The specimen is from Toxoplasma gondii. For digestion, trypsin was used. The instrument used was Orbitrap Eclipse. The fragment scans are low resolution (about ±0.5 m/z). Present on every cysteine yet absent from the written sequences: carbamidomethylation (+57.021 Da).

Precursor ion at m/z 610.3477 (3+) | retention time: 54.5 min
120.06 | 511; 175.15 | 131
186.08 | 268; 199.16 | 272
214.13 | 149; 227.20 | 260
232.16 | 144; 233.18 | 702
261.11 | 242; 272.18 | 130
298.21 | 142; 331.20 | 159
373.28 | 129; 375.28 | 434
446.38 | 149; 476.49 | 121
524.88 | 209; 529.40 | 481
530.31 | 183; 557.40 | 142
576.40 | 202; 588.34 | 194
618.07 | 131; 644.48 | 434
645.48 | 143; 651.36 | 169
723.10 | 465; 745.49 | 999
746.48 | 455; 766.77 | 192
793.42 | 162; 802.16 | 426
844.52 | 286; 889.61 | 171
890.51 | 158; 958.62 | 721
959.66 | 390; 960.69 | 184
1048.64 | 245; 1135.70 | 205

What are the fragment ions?
ion	m/z
y_1	175.15
y_2	272.18
y_5	557.40
y_9^2	476.49
y_10	1048.64
y_10^2	524.88
y_11	1135.70
y_12^2	618.07
y_14^2	723.10
y_15^2	766.77
y_16^2	802.16
b_2	227.20
b_3	298.21
a_2	199.16

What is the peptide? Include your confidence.
- ILASPLVSPHASVPTSPR (high, 98%)

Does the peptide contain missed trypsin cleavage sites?
None present.

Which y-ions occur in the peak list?
y1, y2, y5, y9, y10, y11, y12, y14, y15 and y16.

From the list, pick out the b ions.
b2 and b3.

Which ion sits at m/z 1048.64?
The peak at m/z 1048.64 is assigned to y_10, which represents the last 10 residues (PHASVPTSPR), charge 1+.